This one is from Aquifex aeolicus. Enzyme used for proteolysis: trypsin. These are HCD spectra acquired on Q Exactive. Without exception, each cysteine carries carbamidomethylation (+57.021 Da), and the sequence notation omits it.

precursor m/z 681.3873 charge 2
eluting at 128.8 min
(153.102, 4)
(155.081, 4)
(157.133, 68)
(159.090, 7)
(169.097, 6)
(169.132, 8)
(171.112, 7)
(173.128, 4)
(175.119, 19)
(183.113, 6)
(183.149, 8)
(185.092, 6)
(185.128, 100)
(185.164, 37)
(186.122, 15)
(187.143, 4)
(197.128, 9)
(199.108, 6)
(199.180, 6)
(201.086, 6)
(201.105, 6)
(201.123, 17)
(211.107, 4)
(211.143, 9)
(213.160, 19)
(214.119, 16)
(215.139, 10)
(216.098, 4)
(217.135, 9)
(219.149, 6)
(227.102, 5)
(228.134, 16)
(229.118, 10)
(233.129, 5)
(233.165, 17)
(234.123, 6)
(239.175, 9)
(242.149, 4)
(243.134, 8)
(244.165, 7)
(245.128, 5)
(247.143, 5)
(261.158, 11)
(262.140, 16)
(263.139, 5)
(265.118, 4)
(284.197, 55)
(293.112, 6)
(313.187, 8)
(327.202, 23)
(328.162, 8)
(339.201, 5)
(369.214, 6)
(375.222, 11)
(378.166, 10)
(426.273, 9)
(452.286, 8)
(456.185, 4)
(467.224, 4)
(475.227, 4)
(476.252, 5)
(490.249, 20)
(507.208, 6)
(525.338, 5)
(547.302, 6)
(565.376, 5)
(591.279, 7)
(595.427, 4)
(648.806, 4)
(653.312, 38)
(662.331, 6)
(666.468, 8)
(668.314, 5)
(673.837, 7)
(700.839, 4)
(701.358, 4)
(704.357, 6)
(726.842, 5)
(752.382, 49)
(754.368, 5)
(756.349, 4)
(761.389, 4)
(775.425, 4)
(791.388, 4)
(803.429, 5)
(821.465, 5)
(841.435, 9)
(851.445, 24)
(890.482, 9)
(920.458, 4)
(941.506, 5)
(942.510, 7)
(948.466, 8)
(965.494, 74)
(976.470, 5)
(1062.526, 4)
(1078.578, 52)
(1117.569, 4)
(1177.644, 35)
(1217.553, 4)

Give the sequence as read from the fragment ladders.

Precursor record: m/z 681.3873 | charge 2+ | neutral mass 1360.760 Da.

We read the y series from the C-terminus, starting from water plus a proton (19.018):
y2 262.140: +243.122 = maybe D + K, or R + S; order not shown
y3 375.222: +113.082 = L/I
y4 490.249: +115.027 = D
y5 653.312: +163.063 = Y
y6 752.382: +99.070 = V
y7 851.445: +99.063 = V
y8 965.494: +114.049 = N
y9 1078.578: +113.084 = L/I
y10 1177.644: +99.066 = V
Subtracting the last y ion from MH+: 184.12 = maybe A + L/I; order not shown

b ladder, starting at 1.007 for a proton, read from the N-terminus:
b2 185.128: +184.121 = maybe A + L/I; order not shown
b3 284.197: +99.069 = V

What the steps support is [184.121]VLNVVYDL[243.122]; they leave the rest open. Read L as L or I.

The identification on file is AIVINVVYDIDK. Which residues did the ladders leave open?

AI accounts for the 184.121 gap (calc. 184.121).
DK accounts for the 243.122 gap (calc. 243.122).
Calculated mass 1360.760 Da; observed 1360.760 Da.

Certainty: 0.99
Explained peaks:
* 262.140 = y2
* 375.222 = y3
* 490.249 = y4
* 653.312 = y5
* 752.382 = y6
* 851.445 = y7
* 965.494 = y8
* 1078.578 = y9
* 1177.644 = y10
* 185.128 = b2
* 284.197 = b3
* 948.466 = y8-NH3
* 157.133 = a2
* 185.164 = internal IV-CO
* 186.122 = internal NV-CO
* 201.123 = internal DI-CO
* 213.160 = internal IV
* 214.119 = internal NV
* 228.134 = internal IN
* 229.118 = internal DI
* 263.139 = internal VY
* 313.187 = internal NVV
* 327.202 = internal VIN
* 378.166 = internal VYD
* 426.273 = internal VINV
* 476.252 = internal NVVY
* 507.208 = internal YDID